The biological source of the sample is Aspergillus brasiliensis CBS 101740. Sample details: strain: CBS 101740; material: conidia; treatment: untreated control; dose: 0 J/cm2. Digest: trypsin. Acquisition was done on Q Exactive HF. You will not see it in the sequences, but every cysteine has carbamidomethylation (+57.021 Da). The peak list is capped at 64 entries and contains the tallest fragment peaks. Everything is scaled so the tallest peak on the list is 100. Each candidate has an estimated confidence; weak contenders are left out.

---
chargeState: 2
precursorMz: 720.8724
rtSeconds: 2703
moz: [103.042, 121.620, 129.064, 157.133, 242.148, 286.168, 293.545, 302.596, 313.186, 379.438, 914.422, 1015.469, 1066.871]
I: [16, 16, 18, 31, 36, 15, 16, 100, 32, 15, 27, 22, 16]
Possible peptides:
- ALGAITPYETYNK, 0.90
PTMs: none | Calculated mass: 1439.7296 Da | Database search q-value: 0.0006 | Organism: Aspergillus brasiliensis | Precursor neutral mass: 1439.730 Da
Annotated peaks: int GA at 129.064 | a2 at 157.133 | b3 at 242.148 | b4 at 313.186 | y7 at 914.422 | y8 at 1015.469